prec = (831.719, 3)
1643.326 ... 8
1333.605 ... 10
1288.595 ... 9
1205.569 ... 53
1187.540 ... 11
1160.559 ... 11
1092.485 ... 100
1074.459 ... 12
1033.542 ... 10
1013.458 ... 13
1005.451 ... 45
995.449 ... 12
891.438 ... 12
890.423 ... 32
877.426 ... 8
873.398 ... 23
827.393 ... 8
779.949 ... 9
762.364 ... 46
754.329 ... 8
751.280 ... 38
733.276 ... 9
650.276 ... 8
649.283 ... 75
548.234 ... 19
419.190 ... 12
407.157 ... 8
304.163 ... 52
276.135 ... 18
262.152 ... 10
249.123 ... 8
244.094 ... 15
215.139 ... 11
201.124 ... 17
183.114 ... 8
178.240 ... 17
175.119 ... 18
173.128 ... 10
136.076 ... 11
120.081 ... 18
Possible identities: {"LSSTFYQDAFQLSDQLTEDER": "confident"}
Modifications: none | Backbone bonds with an ion: 13 of 20 | Species: Caenorhabditis elegans | Observed mass: 2492.135 Da | Peptide ends: one end was not made by the enzyme | Order not fixed by the main ion series: L1-S2, S3-Q7, D8-A9, F10-Q11
Interpreted peaks:
1092.485	y9
649.283	y5
1205.569	y10
304.163	y2
762.364	y6
1005.451	y8
890.423	y7
873.398	y7-NH3
548.234	y4
175.119	y1
120.081	imm(F)
276.135	internal FQ
201.124	b2
244.094	internal QD
1013.458	b9
995.449	b9-H2O
419.190	y3
136.076	imm(Y)
215.139	internal LT
173.128	a2
1288.595	b11
183.114	b2-H2O
827.393	b7
407.157	internal YQD
249.123	internal TF

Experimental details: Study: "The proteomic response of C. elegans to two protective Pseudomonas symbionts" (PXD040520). This sample is of Caenorhabditis elegans origin. Conditions of this sample: material: whole body; genotype: wild type; treatment: Escherichia coli OP50 (control); time: 12 h post L4 (young adult); medium: peptone-free medium plates. Proteins were cut into peptides with trypsin. Instrument: Orbitrap Fusion Lumos; fragmentation: HCD.